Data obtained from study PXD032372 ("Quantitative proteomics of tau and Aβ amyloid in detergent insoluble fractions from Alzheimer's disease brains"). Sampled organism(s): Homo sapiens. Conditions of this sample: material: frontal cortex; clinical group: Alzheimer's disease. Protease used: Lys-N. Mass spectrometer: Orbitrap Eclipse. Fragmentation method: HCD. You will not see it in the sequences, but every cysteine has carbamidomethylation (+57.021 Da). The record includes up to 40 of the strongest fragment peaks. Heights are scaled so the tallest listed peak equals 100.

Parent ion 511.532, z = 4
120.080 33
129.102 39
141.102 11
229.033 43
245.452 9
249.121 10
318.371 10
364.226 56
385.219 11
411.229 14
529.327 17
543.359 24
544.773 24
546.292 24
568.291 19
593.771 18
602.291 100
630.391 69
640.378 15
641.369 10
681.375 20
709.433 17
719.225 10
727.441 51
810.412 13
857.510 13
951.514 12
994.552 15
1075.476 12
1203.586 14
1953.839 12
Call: KEQRLNFGDDIPSALRIA
Estimated probability: 0.90
PTMs: none
Molecular formula: C89H147N27O28
Monoisotopic mass: 2042.0909 Da
Share of listed intensity explained: 54%
Protein match: E3 ubiquitin-protein ligase CHIP (STUB1, Q9UNE7)
Position in protein: 125-142
Ions assigned:
120.080 33 F immonium
129.102 39 n/a
141.102 11 n/a
229.033 43 n/a
245.452 9 n/a
249.121 10 n/a
318.371 10 n/a
364.226 56 y7++
385.219 11 b6++
411.229 14 n/a
529.327 17 n/a
543.359 24 y5
544.773 24 b9++
546.292 24 n/a
568.291 19 n/a
593.771 18 b10-NH3++
602.291 100 b10++
630.391 69 y6
640.378 15 n/a
641.369 10 n/a
681.375 20 n/a
709.433 17 y7-H2O
719.225 10 n/a
727.441 51 y7
810.412 13 n/a
857.510 13 n/a
951.514 12 n/a
994.552 15 n/a
1075.476 12 n/a
1203.586 14 n/a
1953.839 12 n/a